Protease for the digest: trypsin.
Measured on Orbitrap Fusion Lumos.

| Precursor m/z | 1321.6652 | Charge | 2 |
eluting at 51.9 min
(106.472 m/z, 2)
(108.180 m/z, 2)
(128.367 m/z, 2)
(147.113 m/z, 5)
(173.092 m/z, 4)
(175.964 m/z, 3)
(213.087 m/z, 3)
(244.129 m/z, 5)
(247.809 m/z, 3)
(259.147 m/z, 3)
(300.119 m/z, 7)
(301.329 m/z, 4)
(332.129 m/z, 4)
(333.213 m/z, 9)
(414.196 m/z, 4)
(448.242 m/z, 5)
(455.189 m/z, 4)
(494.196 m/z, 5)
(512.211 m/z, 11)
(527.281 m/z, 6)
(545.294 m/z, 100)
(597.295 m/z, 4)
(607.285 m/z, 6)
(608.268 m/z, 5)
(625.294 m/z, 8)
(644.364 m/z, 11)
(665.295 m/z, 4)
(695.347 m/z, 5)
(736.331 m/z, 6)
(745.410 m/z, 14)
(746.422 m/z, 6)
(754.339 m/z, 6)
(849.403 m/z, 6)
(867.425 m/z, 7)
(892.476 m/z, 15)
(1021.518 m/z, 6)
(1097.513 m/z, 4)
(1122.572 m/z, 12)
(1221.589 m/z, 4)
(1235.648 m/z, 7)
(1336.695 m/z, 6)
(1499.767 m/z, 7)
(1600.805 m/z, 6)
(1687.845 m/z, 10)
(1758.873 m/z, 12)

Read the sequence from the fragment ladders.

With a charge of 2+, the precursor at m/z 1321.6652 amounts to 2641.316 Da as a neutral molecule.

We read the y series from the C-terminus, starting from water plus a proton (19.018):
y1 147.113: +128.095 = K
y3 333.213: +186.100 = a gap that may be S + V (this step gives no order)
y4 448.242: +115.029 = D
y5 545.294: +97.052 = P
y6 644.364: +99.070 = V
y7 745.410: +101.046 = T
y8 892.476: +147.066 = F
y9 1021.518: +129.042 = E
y10 1122.572: +101.054 = T
y11 1235.648: +113.076 = L/I
y12 1336.695: +101.047 = T
y13 1499.767: +163.072 = Y
y14 1600.805: +101.038 = T
y15 1687.845: +87.040 = S
y16 1758.873: +71.028 = A
Subtract the last y ion from the whole peptide (MH+): 883.45 = an unassigned stretch

b series, N-terminal residue first, counted from a proton (1.007):
b2 173.092: +172.085 = a gap that may be A + T (this step gives no order)
b3 244.129: +71.037 = A

Joining the ladders at b 244.129 and y 1758.873: 640.33 = an unassigned stretch

These steps get as far as {172.085}A{640.33}ASTYTLTEFTVPD{186.100}K, leaving the gaps open. Leu and Ile weigh the same, so both are written L.

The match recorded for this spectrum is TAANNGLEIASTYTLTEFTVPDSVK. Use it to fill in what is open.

TA weighs 172.085, for the gap of 172.085.
NNGLEI weighs 640.318, for the gap of 640.33.
SV weighs 186.100, for the gap of 186.100.
Its calculated mass is 2641.312 Da, and the precursor gives 2641.316.

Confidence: 0.99
Annotated peaks:
545.294	y5
892.476	y8
745.410	y7
1758.873	y16
1122.572	y10
512.211	b6-NH3
644.364	y6
1687.845	y15
333.213	y3
625.294	b7-NH3
300.119	PDS internal
1499.767	y13
867.425	b9-NH3
1235.648	y11
527.281	y5-H2O
1600.805	y14
1336.695	y12
754.339	b8-NH3
1021.518	y9
448.242	y4
244.129	b3
147.113	y1
455.189	b5-NH3
414.196	NGLE internal
173.092	b2
213.087	PD internal